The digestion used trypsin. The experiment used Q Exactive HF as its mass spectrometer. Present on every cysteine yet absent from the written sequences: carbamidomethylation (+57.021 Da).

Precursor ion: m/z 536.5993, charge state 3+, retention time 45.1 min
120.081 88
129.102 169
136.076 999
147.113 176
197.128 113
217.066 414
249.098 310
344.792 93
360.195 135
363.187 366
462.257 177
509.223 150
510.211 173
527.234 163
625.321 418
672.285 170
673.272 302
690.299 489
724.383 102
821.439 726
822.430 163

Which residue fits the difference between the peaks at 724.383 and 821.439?
Taking the difference yields 97.056, in agreement with proline (P), residue mass 97.053.

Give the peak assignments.
147.113 y1+ +K; 363.187 y3+ +SE; 462.257 y4+ +V; 625.321 y5+ +Y; 724.383 y6+ +V; 821.439 y7+ +P; 527.234 b4+; 690.299 b5+ +Y; 129.102 y1-H2O+; 249.098 b2-NH3+; 509.223 b4-H2O+; 510.211 b4-NH3+; 672.285 b5-H2O+; 673.272 b5-NH3+; 197.128 int PV; 120.081 F immonium; 136.076 Y immonium

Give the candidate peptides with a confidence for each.
QHFNYPPVYVSEK
Confidence: secure, 99%

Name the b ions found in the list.
b4 and b5.

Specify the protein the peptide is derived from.
MBL fold metallo-hydrolase (IGS65_001735, A0AAX1K448), residues 68 to 80.